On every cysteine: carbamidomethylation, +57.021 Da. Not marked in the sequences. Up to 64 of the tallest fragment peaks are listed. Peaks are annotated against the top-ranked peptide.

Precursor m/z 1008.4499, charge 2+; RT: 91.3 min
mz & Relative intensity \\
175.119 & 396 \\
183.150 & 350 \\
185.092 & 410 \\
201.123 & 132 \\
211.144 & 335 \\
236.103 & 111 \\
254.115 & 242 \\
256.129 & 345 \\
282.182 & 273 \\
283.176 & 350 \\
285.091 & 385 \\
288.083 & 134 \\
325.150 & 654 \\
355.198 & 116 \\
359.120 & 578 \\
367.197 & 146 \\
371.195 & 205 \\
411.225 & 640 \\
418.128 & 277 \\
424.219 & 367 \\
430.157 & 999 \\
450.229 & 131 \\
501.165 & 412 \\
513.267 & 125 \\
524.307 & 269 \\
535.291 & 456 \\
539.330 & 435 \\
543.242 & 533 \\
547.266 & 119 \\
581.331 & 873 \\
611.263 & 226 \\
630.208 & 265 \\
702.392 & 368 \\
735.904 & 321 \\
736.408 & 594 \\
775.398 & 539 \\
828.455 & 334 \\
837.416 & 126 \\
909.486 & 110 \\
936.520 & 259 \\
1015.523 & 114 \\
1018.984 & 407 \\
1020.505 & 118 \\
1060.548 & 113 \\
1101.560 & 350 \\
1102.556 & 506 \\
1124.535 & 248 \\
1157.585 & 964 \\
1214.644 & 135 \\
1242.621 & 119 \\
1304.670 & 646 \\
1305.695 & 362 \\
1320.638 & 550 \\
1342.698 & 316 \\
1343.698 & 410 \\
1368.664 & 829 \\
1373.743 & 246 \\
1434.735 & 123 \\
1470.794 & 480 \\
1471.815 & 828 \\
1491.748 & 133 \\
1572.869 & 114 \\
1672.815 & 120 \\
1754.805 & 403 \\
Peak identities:
ion	m/z
y1 +R	175.12
y5	611.26
y10	1124.54
y12 +PF	1368.66
b3 +[+42.0106]-MED	418.13
y5-CH4SO	547.27
y10-CH4SO	1060.55
y12-CH4SO	1304.67
b2-H2O	285.09
b4-H2O	501.17
b5-H2O	630.21
Peptide matches:
  [+42.0106]-MEDTEPFSAELLSAM[+15.9949]MR - 0.20
  [+42.0106]-MEDTEPFSAELLSAMM[+15.9949]R - 0.20
Measured neutral mass: 2014.885 Da

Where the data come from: The study covers Homo sapiens and Mus musculus. Sample conditions: strain: hiPSC-derived induced neurons; material: induced neurons; time: 3 weeks; extract: postsynaptic density fraction. The digest was prepared with trypsin. MS2 spectra: HCD, acquired on Q Exactive.